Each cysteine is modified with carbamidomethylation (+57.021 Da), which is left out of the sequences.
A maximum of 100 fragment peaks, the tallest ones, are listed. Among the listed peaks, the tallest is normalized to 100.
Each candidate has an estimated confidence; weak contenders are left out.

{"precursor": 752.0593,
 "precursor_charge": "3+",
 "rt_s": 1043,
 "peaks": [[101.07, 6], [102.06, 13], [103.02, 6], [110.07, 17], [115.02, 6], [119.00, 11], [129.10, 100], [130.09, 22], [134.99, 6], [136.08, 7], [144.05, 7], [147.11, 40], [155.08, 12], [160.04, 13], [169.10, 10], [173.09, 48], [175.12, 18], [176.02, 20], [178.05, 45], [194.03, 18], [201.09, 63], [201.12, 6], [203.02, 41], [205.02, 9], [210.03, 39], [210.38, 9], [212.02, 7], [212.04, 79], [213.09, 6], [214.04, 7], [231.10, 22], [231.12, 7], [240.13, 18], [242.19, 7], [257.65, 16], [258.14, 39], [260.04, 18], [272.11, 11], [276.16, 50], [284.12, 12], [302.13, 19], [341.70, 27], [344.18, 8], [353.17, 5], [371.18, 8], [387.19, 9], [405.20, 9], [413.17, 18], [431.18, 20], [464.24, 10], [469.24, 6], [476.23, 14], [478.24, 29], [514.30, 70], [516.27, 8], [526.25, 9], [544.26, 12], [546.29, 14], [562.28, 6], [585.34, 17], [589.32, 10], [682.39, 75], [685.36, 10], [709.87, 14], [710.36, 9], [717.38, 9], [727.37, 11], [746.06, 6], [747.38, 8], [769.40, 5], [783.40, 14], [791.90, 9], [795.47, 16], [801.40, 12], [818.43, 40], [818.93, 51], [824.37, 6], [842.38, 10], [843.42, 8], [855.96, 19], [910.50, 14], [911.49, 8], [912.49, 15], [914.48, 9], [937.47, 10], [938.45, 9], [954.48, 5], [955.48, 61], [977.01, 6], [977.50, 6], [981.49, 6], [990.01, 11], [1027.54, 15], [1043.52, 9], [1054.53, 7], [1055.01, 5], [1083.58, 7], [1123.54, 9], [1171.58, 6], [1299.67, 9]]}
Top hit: AETELKELEQKHTQLAEEK
Estimated probability: 0.99
Formula: C96H160N26O36
Monoisotopic mass: 2253.1489 Da
Mass error: +3.2 ppm
Share of listed intensity explained: 53%
Cleavages seen: 17 of 18
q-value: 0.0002
Protein match: Myosin-11 (Myh11, O08638)
Organism: Mus musculus
Order not fixed by the main ion series: A1-E2
Matched peaks: 101.07: imm Q, 102.06: imm E, 110.07: imm H, 129.10: y1-H2O, 130.09: y1-NH3, 147.11: y1, 173.09: a2, 201.09: b2, 213.09: internal-ET-H2O, 231.10: internal-ET, 242.19: internal-LK, 258.14: y2-H2O, 276.16: y2, 284.12: b3-H2O, 302.13: b3, 344.18: internal-TEL, 387.19: y3-H2O, 405.20: y3, 413.17: b4-H2O, 431.18: b4, 469.24: y8-H2O++, 476.23: y4, 478.24: y8++, 516.27: a5, 526.25: b5-H2O, 544.26: b5, 589.32: y5, 685.36: y17+++, 709.87: b12-H2O++, 710.36: b12-NH3++, 717.38: y6, 746.06: precursor-H2O+++, 769.40: b13++, 783.40: b7-H2O, 791.90: y13++, 801.40: b7, 818.43: y7, 855.96: y14++, 912.49: y15++, 914.48: b8, 937.47: y8-H2O, 938.45: y8-NH3, 955.48: y8, 977.01: y16++, 981.49: b17-NH3++, 990.01: b17++, 1027.54: y17++, 1043.52: b9, 1054.53: b18++, 1083.58: y9, 1171.58: b10, 1299.67: b11

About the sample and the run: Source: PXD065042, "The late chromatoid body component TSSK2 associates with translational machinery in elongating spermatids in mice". Organism: Mus musculus. The enzyme used for digestion was trypsin. MS instrument: Q Exactive HF | fragmentation: HCD.